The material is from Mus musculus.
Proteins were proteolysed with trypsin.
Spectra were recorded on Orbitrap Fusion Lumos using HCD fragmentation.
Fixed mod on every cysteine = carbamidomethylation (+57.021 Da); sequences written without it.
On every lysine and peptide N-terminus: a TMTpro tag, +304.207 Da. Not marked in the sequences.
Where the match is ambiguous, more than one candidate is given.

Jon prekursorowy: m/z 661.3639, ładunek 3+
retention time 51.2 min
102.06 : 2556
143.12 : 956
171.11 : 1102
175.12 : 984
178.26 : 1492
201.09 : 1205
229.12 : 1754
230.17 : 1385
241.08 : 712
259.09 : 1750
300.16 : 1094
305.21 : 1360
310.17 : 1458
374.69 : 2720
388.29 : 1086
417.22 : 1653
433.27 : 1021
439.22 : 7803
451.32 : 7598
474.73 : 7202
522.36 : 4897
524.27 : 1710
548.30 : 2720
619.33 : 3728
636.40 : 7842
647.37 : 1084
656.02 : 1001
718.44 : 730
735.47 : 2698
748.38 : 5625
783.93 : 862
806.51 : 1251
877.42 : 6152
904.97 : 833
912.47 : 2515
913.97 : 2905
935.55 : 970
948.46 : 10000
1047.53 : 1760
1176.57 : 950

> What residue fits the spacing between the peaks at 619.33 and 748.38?
Taking the difference yields 129.05, in agreement with glutamate (E), residue mass 129.04.

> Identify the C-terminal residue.
K, that is, lysine.

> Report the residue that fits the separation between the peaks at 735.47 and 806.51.
The peaks are 71.04 apart, matching alanine (A) with residue mass 71.04.

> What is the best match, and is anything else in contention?
* QDAEEAVEAVNAK (0.99)

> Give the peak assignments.
mz,ion
948.46,b6
636.40,y3
451.32,y1
877.42,b5
748.38,b4
522.36,y2
619.33,b3
548.30,b2
735.47,y4
102.06,immonium E
1047.53,b7
229.12,internal-VE
259.09,internal-EE
305.21,whole tag
806.51,y5
201.09,internal-AE
171.11,internal-AV
300.16,internal-EAV
433.27,b1
935.55,y6
143.12,internal-AV-CO
1176.57,b8
718.44,y4-NH3
241.08,internal-EE-H2O

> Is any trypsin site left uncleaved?
There are none.

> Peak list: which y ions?
y1, y2, y3, y4, y5 and y6.

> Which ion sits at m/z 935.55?
The identity of the m/z 935.55 peak is y6: the last 6 residues (EAVNAK), charge 1+.

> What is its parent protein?
Myosin-6 (Myh6, Q02566), residues 1400 to 1412; number of other genes with the same peptide: 1.